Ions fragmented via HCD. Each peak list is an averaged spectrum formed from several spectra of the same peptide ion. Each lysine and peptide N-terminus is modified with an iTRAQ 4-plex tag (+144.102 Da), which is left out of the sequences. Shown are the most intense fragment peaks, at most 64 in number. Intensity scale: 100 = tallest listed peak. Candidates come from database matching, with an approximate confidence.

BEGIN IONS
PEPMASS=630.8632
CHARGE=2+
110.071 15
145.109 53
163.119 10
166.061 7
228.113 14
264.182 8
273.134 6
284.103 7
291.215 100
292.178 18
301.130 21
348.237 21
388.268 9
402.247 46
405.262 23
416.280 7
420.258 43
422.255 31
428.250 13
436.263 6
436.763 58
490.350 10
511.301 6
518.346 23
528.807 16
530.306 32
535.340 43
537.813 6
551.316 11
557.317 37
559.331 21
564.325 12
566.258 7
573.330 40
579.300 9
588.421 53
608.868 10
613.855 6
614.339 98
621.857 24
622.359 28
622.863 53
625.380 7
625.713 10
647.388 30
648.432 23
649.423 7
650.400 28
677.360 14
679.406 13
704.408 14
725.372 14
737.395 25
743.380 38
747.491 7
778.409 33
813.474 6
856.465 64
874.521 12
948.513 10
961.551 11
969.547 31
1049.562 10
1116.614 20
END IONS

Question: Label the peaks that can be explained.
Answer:
291.215,y1+
420.258,y2+
557.317,y3+
614.339,y4+
743.380,y5+
856.465,y6+
969.547,y7+
292.178,b1+
405.262,b2+
518.346,b3+
647.388,b4+
704.408,b5+
402.247,y2-H2O+
725.372,y5-H2O+
264.182,a1+
490.350,a3+
621.857,p-H2O++
110.071,imm. H
145.109,tag ion
622.359,p-H2O++ 13C

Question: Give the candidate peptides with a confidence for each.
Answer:
1. FILEGHEK, probability 99%

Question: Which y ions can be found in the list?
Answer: y1, y2, y3, y4, y5, y6 and y7.